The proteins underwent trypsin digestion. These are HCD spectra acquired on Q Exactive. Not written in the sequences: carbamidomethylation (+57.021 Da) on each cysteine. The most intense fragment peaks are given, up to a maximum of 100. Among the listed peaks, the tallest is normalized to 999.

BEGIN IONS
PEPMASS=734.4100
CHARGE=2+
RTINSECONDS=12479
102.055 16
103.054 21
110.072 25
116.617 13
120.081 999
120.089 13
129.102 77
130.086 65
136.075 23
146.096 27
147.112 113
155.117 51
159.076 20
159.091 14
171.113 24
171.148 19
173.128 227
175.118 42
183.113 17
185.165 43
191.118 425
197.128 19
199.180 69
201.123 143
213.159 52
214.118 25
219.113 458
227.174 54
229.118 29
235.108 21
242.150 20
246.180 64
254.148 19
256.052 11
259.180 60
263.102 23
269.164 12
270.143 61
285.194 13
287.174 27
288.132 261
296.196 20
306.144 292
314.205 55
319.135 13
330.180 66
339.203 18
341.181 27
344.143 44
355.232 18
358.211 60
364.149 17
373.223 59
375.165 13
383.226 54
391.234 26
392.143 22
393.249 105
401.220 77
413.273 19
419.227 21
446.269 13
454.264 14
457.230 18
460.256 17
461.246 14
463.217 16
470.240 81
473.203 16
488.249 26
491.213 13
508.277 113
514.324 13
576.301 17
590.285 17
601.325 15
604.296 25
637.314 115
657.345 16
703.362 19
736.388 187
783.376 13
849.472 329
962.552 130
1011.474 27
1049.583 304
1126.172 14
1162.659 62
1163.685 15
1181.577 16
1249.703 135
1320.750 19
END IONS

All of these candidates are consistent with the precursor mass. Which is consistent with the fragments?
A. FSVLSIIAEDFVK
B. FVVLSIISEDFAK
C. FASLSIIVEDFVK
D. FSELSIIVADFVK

Answer: C (FASLSIIVEDFVK). b and y ions matched in the spectrum: 7 for A, 2 for B, 15 for C and 7 for D.

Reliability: 99%
Peak assignments: 120.081 -> F immonium | 219.113 -> b2 | 191.118 -> a2 | 849.472 -> y7 | 1049.583 -> y9 | 306.144 -> b3 | 288.132 -> b3-H2O | 173.128 -> internal SL-CO | 736.388 -> y6 | 201.123 -> internal SL | 1249.703 -> y11 | 962.552 -> y8 | 637.314 -> y5 | 147.112 -> y1 | 508.277 -> y4 | 393.249 -> y3 | 401.220 -> b4-H2O | 129.102 -> y1-H2O | 199.180 -> internal II-CO | 130.086 -> y1-NH3 | 246.180 -> y2 | 1162.659 -> y10 | 314.205 -> internal LSI | 227.174 -> internal II | 213.159 -> internal IV | 344.143 -> internal VED | 185.165 -> internal IV-CO | 229.118 -> internal VE | 391.234 -> a4 | 488.249 -> b5-H2O | 263.102 -> internal DF | 392.143 -> internal EDF | 419.227 -> b4 | 235.108 -> internal DF-CO | 296.196 -> internal LSI-H2O | 159.076 -> internal AS | 1320.750 -> y12 | 413.273 -> internal SIIV | 457.230 -> internal IVED | 183.113 -> internal SL-H2O | 102.055 -> E immonium | 601.325 -> b6-H2O | 491.213 -> internal VEDF